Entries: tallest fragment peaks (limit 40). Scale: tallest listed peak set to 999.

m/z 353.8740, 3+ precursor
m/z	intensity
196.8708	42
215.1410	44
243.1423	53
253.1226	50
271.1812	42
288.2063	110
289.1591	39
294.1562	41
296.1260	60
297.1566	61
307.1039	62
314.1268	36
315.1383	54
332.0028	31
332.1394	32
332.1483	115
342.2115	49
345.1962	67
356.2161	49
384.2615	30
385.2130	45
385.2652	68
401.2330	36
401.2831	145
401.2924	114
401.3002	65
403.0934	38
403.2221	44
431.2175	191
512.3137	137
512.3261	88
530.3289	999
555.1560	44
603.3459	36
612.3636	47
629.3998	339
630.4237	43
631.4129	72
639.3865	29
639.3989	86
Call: HGHVVELLR [99%]
Modified residues: none
Molecular formula: C47H78N16O12
Explained intensity: 60%
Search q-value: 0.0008
From protein: Glycerol-3-phosphate acyltransferase 1, mitochondrial (Gpam, Q61586)
Precursor neutral mass: 1058.600 Da
Assignments: y2-17 (271.1812), y2 (288.2063), int. GHV (294.1562), b3 (332.1483), y3-17 (384.2615), y3 (401.2831), a4 (403.2221), b4 (431.2175), y4-18 (512.3137), y4 (530.3289), y5-17 (612.3636), y5 (629.3998)

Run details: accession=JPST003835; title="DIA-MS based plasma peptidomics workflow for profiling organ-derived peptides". The biological source of the sample is Mus musculus. Conditions of this sample: material: liver; extract: endogenous peptide extract. Was there a digestion step? No, the peptides were measured without protease treatment. These spectra were measured on timsTOF HT.